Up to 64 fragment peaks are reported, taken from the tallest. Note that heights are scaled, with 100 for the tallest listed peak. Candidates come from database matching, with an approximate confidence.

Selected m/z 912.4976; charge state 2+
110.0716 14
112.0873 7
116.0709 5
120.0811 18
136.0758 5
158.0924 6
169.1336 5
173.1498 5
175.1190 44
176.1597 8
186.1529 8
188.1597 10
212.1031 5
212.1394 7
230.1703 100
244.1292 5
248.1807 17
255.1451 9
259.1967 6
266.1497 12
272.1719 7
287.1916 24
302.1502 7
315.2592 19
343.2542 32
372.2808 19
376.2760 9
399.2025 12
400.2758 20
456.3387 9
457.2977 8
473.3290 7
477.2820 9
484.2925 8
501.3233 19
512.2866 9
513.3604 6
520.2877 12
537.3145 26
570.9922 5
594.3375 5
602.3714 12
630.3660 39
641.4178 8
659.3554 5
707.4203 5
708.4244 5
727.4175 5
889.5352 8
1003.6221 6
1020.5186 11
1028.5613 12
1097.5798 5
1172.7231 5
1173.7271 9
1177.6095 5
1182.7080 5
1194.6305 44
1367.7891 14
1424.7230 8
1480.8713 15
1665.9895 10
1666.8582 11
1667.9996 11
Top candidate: (tmt)-GITEPPFGIFVFDR 0.99
Mods: a TMT 6/10/11-plex tag on the N-terminus | Molecular formula: C85[13C]4H131N18[15N]O22 | Calculated mass: 1822.9821 Da | Precursor error: -0.8 ppm | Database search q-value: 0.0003 | Protein's organism: Mus musculus
Peaks accounted for:
112.0873 → imm R-NH3
120.0811 → imm F
158.0924 → y1-NH3
175.1190 → y1
230.1703 → whole tag
259.1967 → a1
287.1916 → b1
302.1502 → int(PFG)
372.2808 → a2
399.2025 → int(PPFG)
400.2758 → b2
473.3290 → a3
501.3233 → b3
512.2866 → int(PPFGI)
602.3714 → a4
630.3660 → b4
659.3554 → int(PPFGIF)
727.4175 → b5
1028.5613 → b8
1097.5798 → y9
1177.6095 → y10-NH3
1194.6305 → y10
1424.7230 → y12
Probable co-eluting peptide: (tmt)-LLGQFTLIGIPPAPR (2+), giving y2 272.1719, b2 456.3387, b3 513.3604, y5 537.3145, b4 641.4178, y7 707.4203, b6 889.5352, b9 1172.7231

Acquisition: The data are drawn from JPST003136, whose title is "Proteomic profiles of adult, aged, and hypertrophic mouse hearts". Sample organism: Mus musculus. Sample conditions: strain: C57BL/6J; material: heart left ventricle. Protein cleavage by trypsin. Fragment spectra were generated by HCD and measured on Q Exactive.